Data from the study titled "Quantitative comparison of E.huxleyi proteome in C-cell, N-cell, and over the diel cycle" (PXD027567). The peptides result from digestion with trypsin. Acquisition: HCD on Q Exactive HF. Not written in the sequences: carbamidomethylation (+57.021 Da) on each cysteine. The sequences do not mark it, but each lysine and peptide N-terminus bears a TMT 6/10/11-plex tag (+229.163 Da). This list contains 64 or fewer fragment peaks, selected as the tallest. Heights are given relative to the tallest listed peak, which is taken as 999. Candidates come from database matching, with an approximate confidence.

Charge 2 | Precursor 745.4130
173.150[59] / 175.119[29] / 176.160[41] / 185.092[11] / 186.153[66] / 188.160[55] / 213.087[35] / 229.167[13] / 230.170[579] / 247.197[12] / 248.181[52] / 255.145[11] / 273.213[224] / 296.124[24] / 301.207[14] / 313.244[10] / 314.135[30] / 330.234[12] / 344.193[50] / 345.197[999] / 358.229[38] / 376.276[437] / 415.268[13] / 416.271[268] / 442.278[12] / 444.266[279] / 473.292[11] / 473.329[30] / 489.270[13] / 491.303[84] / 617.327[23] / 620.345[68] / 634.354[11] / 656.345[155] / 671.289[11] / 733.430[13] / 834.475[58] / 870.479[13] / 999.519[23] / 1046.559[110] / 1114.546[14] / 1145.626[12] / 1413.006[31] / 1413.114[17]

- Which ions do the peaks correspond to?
  376.276 (y1); 491.303 (y2); 620.345 (y3); 733.430 (y4); 834.475 (y5); 1046.559 (y7); 1145.626 (y8); 345.197 (b1); 444.266 (b2); 656.345 (b4); 870.479 (b6); 999.519 (b7); 1114.546 (b8); 473.292 (y2-H2O); 416.271 (a2); 185.092 (int. PD-CO); 213.087 (int. PD); 296.124 (int. PDT-H2O); 314.135 (int. PDT); 671.289 (int. PDTLED); 230.170 (cleaved tag)

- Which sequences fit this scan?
  DVPDTLEDK, 0.99

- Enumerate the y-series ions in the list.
  y1, y2, y3, y4, y5, y7 and y8.

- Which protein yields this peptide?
  Clp protease ATP binding subunit (clpC, Q4G3D0), residues 229 to 237; the same sequence is also encoded elsewhere (other genes: 1).